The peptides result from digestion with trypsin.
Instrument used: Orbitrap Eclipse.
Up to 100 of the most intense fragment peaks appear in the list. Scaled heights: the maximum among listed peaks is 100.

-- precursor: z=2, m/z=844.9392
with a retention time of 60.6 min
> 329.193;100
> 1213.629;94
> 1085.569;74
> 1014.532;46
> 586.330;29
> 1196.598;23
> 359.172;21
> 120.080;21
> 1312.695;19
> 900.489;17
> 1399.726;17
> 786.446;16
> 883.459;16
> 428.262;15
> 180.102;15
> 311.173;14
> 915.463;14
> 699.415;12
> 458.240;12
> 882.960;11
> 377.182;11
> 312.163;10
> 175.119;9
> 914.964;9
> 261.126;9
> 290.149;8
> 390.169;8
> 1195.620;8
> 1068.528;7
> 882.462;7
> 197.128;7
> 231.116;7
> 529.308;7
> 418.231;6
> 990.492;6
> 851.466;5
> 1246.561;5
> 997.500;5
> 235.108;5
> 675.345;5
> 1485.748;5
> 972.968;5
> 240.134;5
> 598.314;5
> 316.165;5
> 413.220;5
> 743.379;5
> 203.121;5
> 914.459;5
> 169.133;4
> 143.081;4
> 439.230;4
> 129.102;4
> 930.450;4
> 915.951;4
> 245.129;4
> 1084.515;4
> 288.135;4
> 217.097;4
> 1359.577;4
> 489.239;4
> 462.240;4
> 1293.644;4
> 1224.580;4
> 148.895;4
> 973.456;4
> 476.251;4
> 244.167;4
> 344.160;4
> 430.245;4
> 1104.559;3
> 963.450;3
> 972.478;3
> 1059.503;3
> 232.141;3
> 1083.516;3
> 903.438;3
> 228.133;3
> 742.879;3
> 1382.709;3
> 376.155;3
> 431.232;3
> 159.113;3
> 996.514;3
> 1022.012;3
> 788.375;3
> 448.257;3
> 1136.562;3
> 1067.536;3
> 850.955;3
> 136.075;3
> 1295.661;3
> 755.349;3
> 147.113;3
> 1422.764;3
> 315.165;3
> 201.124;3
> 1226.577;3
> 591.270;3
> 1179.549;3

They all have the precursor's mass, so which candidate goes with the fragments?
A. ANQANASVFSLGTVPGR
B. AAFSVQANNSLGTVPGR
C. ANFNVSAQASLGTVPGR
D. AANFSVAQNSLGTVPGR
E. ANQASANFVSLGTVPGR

The answer is B, AAFSVQANNSLGTVPGR.

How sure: confident, 99%
Annotated peaks: 120.08 = F immonium | 143.08 = b2 | 169.13 = int. VP-CO | 175.12 = y1 | 197.13 = int. VP | 201.12 = int. SL | 217.10 = int. FS-H2O | 228.13 = int. VQ | 232.14 = y2 | 235.11 = int. FS | 290.15 = b3 | 312.16 = y3-NH3 | 315.17 = int. SVQ | 329.19 = y3 | 359.17 = b4-H2O | 377.18 = b4 | 428.26 = y4 | 448.26 = a5 | 458.24 = b5-H2O | 476.25 = b5 | 529.31 = y5 | 586.33 = y6 | 598.31 = y12-H2O++ | 675.35 = b7 | 699.42 = y7 | 786.45 = y8 | 883.46 = y9-NH3 | 900.49 = y9 | 903.44 = b9 | 996.51 = y10-H2O | 997.50 = y10-NH3 | 1014.53 = y10 | 1085.57 = y11 | 1195.62 = y12-H2O | 1196.60 = y12-NH3 | 1213.63 = y12 | 1295.66 = y13-NH3 | 1312.70 = y13 | 1382.71 = y14-NH3 | 1399.73 = y14